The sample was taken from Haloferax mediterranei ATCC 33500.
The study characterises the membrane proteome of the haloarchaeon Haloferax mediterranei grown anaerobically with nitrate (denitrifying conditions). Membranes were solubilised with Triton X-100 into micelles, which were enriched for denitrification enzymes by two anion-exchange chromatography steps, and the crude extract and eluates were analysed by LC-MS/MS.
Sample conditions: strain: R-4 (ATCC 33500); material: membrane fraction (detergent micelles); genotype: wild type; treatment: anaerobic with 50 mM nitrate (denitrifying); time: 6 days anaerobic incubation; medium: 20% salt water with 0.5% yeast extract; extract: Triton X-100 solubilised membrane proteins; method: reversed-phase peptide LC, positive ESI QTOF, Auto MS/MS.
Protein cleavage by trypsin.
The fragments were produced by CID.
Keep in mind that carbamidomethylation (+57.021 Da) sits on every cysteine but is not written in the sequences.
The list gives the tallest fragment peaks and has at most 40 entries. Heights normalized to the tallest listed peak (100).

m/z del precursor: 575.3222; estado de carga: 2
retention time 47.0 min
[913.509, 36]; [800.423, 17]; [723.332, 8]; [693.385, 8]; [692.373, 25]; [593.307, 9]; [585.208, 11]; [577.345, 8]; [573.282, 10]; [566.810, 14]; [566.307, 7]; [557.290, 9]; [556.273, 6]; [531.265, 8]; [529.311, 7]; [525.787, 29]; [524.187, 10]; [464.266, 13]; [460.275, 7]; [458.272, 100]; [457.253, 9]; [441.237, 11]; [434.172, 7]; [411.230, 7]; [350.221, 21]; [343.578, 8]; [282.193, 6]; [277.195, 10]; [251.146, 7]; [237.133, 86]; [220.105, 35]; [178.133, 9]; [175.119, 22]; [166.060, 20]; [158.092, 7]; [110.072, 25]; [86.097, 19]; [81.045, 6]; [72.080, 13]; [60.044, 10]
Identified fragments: [(175.119, "y1 +R"), (458.272, "y4 +PSV"), (800.423, "y7 +NLD"), (913.509, "y8 +L"), (457.253, "y8++"), (525.787, "y9++ +H"), (237.133, "b2 +VH"), (350.221, "b3 +L"), (464.266, "b4 +N"), (577.345, "b5 +L"), (692.373, "b6 +D"), (158.092, "y1-NH3"), (556.273, "y5-NH3"), (566.307, "prec-H2O++"), (566.810, "prec-NH3++"), (60.044, "imm(S)"), (72.080, "imm(V)"), (86.097, "imm(L/I)"), (110.072, "imm(H)")]
Interpretation: VHLNLDPSVR, probability 99%
Molecular formula: C50H84N16O15; Intensity explained: 69%; Bond coverage: 7 of 9; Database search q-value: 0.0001; Taxon: Haloferax mediterranei